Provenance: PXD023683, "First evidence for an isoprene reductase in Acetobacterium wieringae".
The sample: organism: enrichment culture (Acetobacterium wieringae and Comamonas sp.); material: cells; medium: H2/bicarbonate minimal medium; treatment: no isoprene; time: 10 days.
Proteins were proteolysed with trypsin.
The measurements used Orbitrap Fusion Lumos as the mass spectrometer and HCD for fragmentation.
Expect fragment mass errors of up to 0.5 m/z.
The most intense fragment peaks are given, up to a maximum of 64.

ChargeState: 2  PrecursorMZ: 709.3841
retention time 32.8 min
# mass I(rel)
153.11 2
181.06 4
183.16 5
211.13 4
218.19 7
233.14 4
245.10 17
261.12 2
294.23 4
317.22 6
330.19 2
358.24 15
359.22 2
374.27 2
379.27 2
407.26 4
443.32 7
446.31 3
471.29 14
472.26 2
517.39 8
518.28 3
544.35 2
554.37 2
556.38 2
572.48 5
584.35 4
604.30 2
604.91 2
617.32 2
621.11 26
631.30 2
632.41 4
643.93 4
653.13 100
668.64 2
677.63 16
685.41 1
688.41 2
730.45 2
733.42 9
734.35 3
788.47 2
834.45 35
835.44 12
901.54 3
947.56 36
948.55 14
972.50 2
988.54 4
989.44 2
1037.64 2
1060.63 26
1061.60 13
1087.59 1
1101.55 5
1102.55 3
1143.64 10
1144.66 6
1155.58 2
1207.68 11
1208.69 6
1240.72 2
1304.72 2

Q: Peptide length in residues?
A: Peptide length = 13 residues.

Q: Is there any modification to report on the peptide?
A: Yes, record oxidation on M3.

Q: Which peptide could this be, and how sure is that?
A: {"IPM(ox)IITTDAEVAK": "99%"}

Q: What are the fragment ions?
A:
m/z 653.13: y12^2+
m/z 947.56: y9
m/z 834.45: y8
m/z 1060.63: y10
m/z 358.24: b3
m/z 471.29: b4
m/z 948.55: y9 13C
m/z 1061.60: y10 13C
m/z 835.44: y8 13C
m/z 1207.68: y11
m/z 733.42: y7
m/z 517.39: y5
m/z 218.19: y2
m/z 443.32: a4
m/z 1208.69: y11 13C
m/z 317.22: y3
m/z 1101.55: b10
m/z 183.16: a2
m/z 584.35: b5
m/z 643.93: y12-H2O^2+
m/z 632.41: y6
m/z 211.13: b2
m/z 518.28: y5 13C
m/z 901.54: b8
m/z 734.35: y7 13C
m/z 1102.55: b10 13C
m/z 446.31: y4
m/z 472.26: b4 13C
m/z 359.22: b3 13C
m/z 1304.72: y12
m/z 972.50: b9
m/z 330.19: a3
m/z 685.41: b6

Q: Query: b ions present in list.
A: b2, b3, b4, b5, b6, b8, b9 and b10.

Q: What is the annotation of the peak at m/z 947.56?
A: The ion y9 gives the peak at m/z 947.56; it corresponds to the last 9 residues (ITTDAEVAK), charge 1+.